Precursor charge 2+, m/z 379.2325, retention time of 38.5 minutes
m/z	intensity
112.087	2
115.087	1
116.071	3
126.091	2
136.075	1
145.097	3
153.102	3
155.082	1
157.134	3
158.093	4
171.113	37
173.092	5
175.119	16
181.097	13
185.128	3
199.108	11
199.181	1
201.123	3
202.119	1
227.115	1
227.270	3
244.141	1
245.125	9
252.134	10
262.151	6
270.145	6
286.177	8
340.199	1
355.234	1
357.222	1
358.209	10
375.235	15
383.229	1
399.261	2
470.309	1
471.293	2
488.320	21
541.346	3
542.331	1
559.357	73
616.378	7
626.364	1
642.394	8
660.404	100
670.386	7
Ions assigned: 112.087 -> imm(R-NH3), 145.097 -> int. TA-CO, 155.082 -> int. TA-H2O, 157.134 -> int. AI-CO, 158.093 -> y1-NH3, 171.113 -> a2, 173.092 -> int. TA, 175.119 -> y1, 181.097 -> b2-H2O, 185.128 -> int. AI, 199.108 -> b2, 201.123 -> int. LS, 244.141 -> y2-H2O, 245.125 -> y2-NH3, 252.134 -> b3-H2O, 262.151 -> y2, 270.145 -> b3, 286.177 -> int. TAI, 355.234 -> a4, 357.222 -> y3-H2O, 358.209 -> y3-NH3, 375.235 -> y3, 383.229 -> b4, 399.261 -> int. TAIL, 470.309 -> y4-H2O, 471.293 -> y4-NH3, 488.320 -> y4, 541.346 -> y5-H2O, 542.331 -> y5-NH3, 559.357 -> y5, 642.394 -> y6-H2O, 660.404 -> y6
Shortlist:
#1 PTAILSR (very high)
Monoisotopic mass: 756.4494 Da
Intensity explained: 92%
Bonds covered: 6 of 6
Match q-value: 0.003
Precursor neutral mass: 756.450 Da
Residues the ladder does not order: none

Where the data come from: Proteins were subjected to digestion with trypsin. Precursor fragmentation: HCD.